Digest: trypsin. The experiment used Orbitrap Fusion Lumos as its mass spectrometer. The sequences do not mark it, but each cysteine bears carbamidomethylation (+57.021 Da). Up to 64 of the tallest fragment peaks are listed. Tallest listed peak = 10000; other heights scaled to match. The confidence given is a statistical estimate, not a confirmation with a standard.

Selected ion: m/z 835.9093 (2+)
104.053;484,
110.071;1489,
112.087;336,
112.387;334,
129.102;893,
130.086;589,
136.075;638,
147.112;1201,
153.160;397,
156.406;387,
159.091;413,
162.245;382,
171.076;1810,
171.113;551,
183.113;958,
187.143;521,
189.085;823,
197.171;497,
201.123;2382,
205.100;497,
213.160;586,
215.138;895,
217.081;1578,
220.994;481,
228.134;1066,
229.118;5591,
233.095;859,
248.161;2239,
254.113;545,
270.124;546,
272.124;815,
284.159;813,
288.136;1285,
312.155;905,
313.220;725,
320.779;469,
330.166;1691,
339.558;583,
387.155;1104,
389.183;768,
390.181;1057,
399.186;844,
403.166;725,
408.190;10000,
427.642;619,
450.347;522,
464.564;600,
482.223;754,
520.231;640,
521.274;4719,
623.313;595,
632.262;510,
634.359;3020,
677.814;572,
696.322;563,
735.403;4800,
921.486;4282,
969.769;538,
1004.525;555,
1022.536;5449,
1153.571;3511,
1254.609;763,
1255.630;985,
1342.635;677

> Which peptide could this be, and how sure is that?
LDTSTMTWTLICTK
Confidence: very high

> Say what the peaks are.
imm M 104.053, y1-H2O 129.102, y1-NH3 130.086, y1 147.112, imm W 159.091, TS-H2O internal 171.076, TL-CO internal 187.143, TS internal 189.085, a2 201.123, TM-CO internal 205.100, TL internal 215.138, DT internal 217.081, b2 229.118, TM internal 233.095, y2 248.161, TW-H2O internal 270.124, TW internal 288.136, b3-H2O 312.155, b3 330.166, TWT internal 389.183, y3-H2O 390.181, b4-H2O 399.186, y3 408.190, y4 521.274, y5 634.359, y6 735.403, y7 921.486, y8-H2O 1004.525, y8 1022.536, y9 1153.571, y10 1254.609

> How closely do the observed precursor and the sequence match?
Computed m/z 835.9100, giving -0.9 ppm error.

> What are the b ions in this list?
b2 and b3.